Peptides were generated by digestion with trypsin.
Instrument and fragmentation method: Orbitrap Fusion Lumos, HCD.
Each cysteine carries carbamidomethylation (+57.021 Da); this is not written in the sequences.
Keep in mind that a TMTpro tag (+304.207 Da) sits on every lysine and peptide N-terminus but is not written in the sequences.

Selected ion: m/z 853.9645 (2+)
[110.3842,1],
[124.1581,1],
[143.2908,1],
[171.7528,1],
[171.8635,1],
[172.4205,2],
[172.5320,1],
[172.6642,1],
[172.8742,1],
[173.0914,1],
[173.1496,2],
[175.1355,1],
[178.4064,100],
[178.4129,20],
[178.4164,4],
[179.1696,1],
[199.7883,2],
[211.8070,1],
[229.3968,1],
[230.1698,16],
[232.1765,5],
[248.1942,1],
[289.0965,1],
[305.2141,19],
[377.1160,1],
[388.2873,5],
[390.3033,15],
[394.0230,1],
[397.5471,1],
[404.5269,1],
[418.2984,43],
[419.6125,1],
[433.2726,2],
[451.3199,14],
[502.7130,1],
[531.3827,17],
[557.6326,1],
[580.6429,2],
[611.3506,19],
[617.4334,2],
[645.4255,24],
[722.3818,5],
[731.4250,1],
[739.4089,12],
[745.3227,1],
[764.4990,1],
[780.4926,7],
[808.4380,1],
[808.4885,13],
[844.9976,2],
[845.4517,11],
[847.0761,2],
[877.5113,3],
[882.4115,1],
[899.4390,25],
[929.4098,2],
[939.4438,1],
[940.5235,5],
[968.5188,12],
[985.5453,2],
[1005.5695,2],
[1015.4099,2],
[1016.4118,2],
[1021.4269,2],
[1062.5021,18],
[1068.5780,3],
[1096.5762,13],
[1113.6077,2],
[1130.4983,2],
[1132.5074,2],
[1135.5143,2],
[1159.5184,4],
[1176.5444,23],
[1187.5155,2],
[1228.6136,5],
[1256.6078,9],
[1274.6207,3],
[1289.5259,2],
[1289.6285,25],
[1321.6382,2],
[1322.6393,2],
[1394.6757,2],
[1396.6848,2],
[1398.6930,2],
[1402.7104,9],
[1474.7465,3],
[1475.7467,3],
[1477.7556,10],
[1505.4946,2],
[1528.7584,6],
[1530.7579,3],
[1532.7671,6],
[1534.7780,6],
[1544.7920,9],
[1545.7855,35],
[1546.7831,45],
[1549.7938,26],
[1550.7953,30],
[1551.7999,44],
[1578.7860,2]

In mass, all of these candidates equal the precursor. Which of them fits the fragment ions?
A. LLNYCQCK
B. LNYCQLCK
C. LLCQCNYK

A, i.e. LLNYCQCK. Matched b and y ions by option: 14 for A, 6 for B and 6 for C.

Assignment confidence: 0.99
Labelled peaks: [(305.2141, "intact tag"), (390.3033, "a1"), (418.2984, "b1"), (451.3199, "y1"), (531.3827, "b2"), (611.3506, "y2"), (617.4334, "a3"), (645.4255, "b3"), (722.3818, "y3-NH3"), (739.4089, "y3"), (780.4926, "a4"), (808.4885, "b4"), (845.4517, "p-NH3^2"), (882.4115, "y4-NH3"), (899.4390, "y4"), (940.5235, "a5"), (968.5188, "b5"), (1062.5021, "y5"), (1068.5780, "a6"), (1096.5762, "b6"), (1159.5184, "y6-NH3"), (1176.5444, "y6"), (1228.6136, "a7"), (1256.6078, "b7"), (1289.6285, "y7")]